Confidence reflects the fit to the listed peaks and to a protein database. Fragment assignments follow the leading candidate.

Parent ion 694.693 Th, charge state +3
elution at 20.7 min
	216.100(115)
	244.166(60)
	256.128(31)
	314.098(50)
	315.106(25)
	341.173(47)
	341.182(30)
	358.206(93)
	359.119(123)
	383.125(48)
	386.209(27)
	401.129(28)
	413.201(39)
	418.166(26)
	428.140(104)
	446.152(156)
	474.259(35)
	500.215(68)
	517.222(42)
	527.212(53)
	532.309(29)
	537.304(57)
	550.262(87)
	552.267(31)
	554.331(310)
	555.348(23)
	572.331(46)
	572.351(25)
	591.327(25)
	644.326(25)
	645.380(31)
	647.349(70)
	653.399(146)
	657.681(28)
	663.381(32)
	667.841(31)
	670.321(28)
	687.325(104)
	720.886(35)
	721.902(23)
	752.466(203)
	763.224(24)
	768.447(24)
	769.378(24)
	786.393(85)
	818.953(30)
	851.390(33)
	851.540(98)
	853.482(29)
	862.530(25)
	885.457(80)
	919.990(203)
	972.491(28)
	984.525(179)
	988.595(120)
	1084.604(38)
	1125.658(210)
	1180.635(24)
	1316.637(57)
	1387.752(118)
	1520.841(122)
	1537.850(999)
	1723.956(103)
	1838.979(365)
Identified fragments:
216.100: a2
244.166: y2
341.182: y3-17
358.206: y3
359.119: b3
413.201: internal VPDT
428.140: b4-18
446.152: b4
527.212: b5-18
537.304: y5-17
550.262: internal PDTVH
554.331: y5
653.399: y6
663.381: y12(2+)
687.325: internal PDTVHH
752.466: y7
818.953: y15(2+)
851.540: y8
853.482: y16-18(2+)
919.990: y17(2+)
984.525: y18(2+)
988.595: y9
1125.658: y10
1520.841: y14-17
1537.850: y14
1723.956: y16
1838.979: y17
Best hit: (+57.02)-GEDSVPDTVHHVVVPVNPK 80% / GE(+57.02)DSVPDTVHHVVVPVNPK 5%
Precursor neutral mass: 2081.057 Da

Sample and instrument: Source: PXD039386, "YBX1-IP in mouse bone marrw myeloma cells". Taxon: Mus musculus. Sample conditions: material: bone marrow myeloma cells; treatment: immunoprecipitation with anti-YBX1 antibody; extract: YBX1 immunoprecipitate, in-gel trypsin digest. Peptides were generated by digestion with trypsin. The measurements used Q Exactive HF as the mass spectrometer and CID for fragmentation.